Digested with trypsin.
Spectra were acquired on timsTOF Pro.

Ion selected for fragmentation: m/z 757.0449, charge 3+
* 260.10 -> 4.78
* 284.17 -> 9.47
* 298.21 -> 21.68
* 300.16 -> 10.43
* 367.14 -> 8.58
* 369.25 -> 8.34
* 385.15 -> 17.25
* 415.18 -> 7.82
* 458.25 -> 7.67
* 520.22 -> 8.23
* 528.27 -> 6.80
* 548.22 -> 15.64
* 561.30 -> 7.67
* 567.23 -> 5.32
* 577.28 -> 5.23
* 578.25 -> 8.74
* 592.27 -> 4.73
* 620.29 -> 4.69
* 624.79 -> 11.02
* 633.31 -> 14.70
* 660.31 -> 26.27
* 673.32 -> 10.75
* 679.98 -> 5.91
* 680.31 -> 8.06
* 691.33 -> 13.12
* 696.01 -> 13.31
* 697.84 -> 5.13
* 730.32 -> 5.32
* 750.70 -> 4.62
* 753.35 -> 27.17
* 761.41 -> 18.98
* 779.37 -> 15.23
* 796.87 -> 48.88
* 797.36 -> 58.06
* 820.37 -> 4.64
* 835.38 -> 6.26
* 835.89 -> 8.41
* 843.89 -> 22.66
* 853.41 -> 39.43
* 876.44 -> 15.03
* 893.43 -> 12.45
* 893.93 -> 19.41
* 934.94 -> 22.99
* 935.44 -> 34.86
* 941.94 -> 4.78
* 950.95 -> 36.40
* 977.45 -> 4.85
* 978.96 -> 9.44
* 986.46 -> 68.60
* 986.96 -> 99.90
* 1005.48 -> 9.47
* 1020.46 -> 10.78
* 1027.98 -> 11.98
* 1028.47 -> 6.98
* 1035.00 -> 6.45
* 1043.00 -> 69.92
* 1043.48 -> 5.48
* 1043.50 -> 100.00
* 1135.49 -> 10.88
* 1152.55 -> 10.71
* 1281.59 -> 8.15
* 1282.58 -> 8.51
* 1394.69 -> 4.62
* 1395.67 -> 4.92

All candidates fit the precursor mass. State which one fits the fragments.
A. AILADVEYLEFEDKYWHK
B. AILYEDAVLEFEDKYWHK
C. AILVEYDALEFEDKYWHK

AILADVEYLEFEDKYWHK, listed as A.

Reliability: near certain, 99%
What each peak is: y2 284.17, y4 633.31, y5 761.41, y6 876.44, y7 1005.48, y8 1152.55, y9 1281.59, y10 1394.69, y10^2+ 697.84, y11^2+ 779.37, y12^2+ 843.89, y13^2+ 893.43, y14^2+ 950.95, y15^2+ 986.46, y16^2+ 1043.00, b3 298.21, b4 369.25, y12-17^2+ 835.38, y14-18^2+ 941.94, y15-18^2+ 977.45, int LAD 300.16, int ADVE 415.18, y12-17^2+ iso1 835.89, y13^2+ iso1 893.93, y15^2+ iso1 986.96, y16^2+ iso1 1043.50